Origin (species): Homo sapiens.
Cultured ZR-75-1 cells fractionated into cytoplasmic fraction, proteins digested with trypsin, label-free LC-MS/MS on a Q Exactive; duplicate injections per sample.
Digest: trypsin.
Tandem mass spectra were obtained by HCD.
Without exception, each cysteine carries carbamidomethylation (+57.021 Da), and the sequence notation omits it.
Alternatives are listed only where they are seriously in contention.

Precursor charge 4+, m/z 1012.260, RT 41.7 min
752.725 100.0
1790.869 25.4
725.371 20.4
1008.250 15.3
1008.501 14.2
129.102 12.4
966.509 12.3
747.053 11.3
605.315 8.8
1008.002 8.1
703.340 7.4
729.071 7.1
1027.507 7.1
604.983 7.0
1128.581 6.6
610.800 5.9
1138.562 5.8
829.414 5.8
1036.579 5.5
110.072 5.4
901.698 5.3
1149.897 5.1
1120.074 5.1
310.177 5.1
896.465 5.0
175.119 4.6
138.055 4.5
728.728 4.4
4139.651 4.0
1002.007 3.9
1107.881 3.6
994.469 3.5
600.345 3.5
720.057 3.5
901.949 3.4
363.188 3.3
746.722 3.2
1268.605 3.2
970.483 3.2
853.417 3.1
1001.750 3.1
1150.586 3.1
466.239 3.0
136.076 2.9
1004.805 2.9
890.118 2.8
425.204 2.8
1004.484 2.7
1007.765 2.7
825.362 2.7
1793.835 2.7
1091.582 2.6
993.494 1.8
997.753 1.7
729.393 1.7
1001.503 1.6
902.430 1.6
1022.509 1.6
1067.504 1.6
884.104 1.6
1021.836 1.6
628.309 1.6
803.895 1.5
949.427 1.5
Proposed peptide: VKTDRPLPENPYHSRPRPDPSPEIEGDLQPATHGSR
ID confidence: good
Elemental formula: C174H273N55O57
Theoretical neutral mass: 4045.0154 Da
Assignments: 175.119 = y1, 628.309 = y6, 725.371 = y7, 363.188 = y7^2, 853.417 = y8, 966.509 = y9, 1138.562 = y11, 803.895 = y15^2, 1790.869 = y17, 600.345 = b5, 1036.579 = b9, 1128.581 = b19^2, 752.725 = b19^3, 1027.507 = b27^3, 1107.881 = b29^3, 1120.074 = b19-NH3^2, 1007.765 = precursor-H2O^4, 1008.002 = precursor-NH3^4, 466.239 = internal PRPD, 110.072 = imm. H, 136.076 = imm. Y, 1008.250 = precursor-NH3^4+i, 1008.501 = precursor-NH3^4+2i